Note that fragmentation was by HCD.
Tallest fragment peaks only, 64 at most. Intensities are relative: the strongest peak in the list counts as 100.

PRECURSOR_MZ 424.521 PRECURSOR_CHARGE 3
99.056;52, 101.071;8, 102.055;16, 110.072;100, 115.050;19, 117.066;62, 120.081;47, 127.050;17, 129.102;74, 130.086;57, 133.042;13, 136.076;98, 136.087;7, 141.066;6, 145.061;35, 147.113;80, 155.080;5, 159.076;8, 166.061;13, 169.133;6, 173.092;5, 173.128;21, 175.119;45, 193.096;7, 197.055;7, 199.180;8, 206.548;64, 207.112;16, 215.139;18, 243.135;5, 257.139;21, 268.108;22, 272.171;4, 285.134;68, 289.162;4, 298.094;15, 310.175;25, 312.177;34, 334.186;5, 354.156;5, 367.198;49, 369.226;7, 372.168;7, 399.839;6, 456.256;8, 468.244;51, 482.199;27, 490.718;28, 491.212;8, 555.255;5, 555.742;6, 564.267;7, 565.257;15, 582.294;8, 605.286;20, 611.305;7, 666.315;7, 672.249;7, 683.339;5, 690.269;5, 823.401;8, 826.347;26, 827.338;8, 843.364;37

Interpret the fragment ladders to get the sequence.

For precursor m/z 424.521 and charge 3+: neutral mass 1270.541 Da.

From the C-terminus, the y series, with water plus one proton (19.018) as its origin:
y1 147.113: +128.095 = K
y2 310.175: +163.062 = Y
y3 367.198: +57.023 = G
y4 468.244: +101.046 = T
y5 582.294: +114.050 = N
y6 683.339: +101.045 = T
y7 843.364: +160.025 = C(+57.02)
From the last y ion to the intact peptide (MH+): 428.18 = a gap that this step does not resolve

The b series is read from the N-terminus and starts from a proton (1.007):
b2 145.061: +144.054 = a mass that would fit G + S
b 690.269: +545.208 = a gap that this step does not resolve

The complement of y 843.364 lies 284.13 from b 145.061: a mass that would fit F + H

From these steps alone: <144.054><284.13>C[+57.0215]TNTGYK.

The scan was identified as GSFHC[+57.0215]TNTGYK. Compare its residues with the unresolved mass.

- GS: calculated 144.053, observed 144.054
- FH: calculated 284.127, observed 284.13
Its calculated mass is 1270.540 Da, and the precursor gives 1270.541.

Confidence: confident, 99%
Fragment matches: [(110.072, "immonium H"), (117.066, "a2"), (120.081, "immonium F"), (127.050, "b2-H2O"), (129.102, "y1-H2O"), (130.086, "y1-NH3"), (133.042, "immonium C(cam)"), (136.076, "immonium Y"), (141.066, "TG-H2O internal"), (145.061, "b2"), (147.113, "y1"), (159.076, "TG internal"), (257.139, "FH-CO internal"), (285.134, "FH internal"), (310.175, "y2"), (354.156, "SFH-H2O internal"), (367.198, "y3"), (372.168, "SFH internal"), (468.244, "y4"), (482.199, "y8-NH3^2"), (490.718, "y8^2"), (555.255, "y9-H2O^2"), (555.742, "y9-NH3^2"), (565.257, "y5-NH3"), (582.294, "y5"), (666.315, "y6-NH3"), (672.249, "b6-H2O"), (683.339, "y6"), (690.269, "b6"), (826.347, "y7-NH3"), (843.364, "y7")]